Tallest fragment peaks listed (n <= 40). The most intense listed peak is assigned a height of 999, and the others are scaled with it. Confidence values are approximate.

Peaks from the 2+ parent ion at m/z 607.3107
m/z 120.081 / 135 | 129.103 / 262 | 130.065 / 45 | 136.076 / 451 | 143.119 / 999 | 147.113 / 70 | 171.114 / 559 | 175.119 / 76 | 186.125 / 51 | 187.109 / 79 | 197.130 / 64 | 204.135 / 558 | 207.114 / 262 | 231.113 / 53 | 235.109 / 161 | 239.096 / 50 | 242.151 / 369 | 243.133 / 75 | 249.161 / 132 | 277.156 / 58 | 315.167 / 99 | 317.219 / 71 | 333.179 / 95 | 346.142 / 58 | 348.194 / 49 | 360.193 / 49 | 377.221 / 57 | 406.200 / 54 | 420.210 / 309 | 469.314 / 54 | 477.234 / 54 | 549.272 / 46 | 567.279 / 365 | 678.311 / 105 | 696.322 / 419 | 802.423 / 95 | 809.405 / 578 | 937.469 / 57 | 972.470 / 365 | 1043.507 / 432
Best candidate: GIAYLEFSEGK
Confidence: confident, 99%
Intensity explained: 91% | Cleavages seen: 9 of 10
Fragment matches: 120.08 (imm(F)), 129.10 (y1-H2O), 136.08 (imm(Y)), 143.12 (a2), 147.11 (y1), 171.11 (b2), 186.13 (y2-H2O), 187.11 (y2-NH3), 204.14 (y2), 207.11 (int AY-CO), 235.11 (int AY), 242.15 (b3), 243.13 (int LE), 249.16 (int YL-CO), 277.16 (int YL), 315.17 (y3-H2O), 333.18 (y3), 348.19 (int IAY), 406.20 (int YLE), 420.21 (y4), 477.23 (int AYLE), 549.27 (y5-H2O), 567.28 (y5), 678.31 (y6-H2O), 696.32 (y6), 809.41 (y7), 972.47 (y8), 1043.51 (y9)

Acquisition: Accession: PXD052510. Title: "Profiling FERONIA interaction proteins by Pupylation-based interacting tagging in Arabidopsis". This sample is of Arabidopsis thaliana origin. Digestion of the proteins employed trypsin. Peptides were fragmented with HCD and the spectra were recorded on Orbitrap Fusion Lumos.